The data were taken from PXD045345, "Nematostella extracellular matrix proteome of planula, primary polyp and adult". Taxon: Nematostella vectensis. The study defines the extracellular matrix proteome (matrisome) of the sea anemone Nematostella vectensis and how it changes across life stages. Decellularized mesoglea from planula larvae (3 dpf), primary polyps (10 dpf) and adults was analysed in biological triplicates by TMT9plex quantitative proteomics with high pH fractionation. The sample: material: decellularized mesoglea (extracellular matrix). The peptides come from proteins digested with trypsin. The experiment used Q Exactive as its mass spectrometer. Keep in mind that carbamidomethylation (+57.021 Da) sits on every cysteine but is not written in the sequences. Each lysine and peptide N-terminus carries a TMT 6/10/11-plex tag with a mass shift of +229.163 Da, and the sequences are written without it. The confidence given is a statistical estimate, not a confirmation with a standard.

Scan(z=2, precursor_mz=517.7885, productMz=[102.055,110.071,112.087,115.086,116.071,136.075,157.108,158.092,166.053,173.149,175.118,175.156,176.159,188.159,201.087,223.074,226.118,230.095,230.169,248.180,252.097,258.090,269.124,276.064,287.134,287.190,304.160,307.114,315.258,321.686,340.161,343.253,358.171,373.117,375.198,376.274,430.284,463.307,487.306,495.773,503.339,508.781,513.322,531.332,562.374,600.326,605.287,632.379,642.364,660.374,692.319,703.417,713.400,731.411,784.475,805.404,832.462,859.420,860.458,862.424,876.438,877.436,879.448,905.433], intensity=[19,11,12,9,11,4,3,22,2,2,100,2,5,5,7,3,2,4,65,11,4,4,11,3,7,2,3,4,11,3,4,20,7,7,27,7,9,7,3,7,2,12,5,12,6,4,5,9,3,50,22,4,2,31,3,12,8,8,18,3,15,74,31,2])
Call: LSTEAER (99%)
Modifications: only the fixed ones; Formula: C40[13C]4H76N11[15N]O16; Calculated monoisotopic mass: 1033.5607 Da; Precursor mass error: +1.7 ppm; Intensity explained: 63%; Bonds covered: 6 of 6; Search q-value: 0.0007; Protein: Hypoxia up-regulated protein 1 (NEMVEDRAFT_v1g172038, A7SM46); Location: 773-779
Ions assigned:
* 175.118 = y(1)
* 304.160 = y(2)
* 375.198 = y(3)
* 605.287 = y(5)
* 692.319 = y(6)
* 343.253 = b(1)
* 430.284 = b(2)
* 531.332 = b(3)
* 660.374 = b(4)
* 731.411 = b(5)
* 860.458 = b(6)
* 157.108 = y(1)-H2O
* 158.092 = y(1)-NH3
* 287.134 = y(2)-NH3
* 358.171 = y(3)-NH3
* 513.322 = b(3)-H2O
* 642.364 = b(4)-H2O
* 713.400 = b(5)-H2O
* 315.258 = a(1)
* 503.339 = a(3)
* 632.379 = a(4)
* 703.417 = a(5)
* 832.462 = a(6)
* 508.781 = precursor-H2O^2
* 201.087 = int(EA)
* 102.055 = immonium E
* 112.087 = immonium R-NH3
* 230.169 = tag ion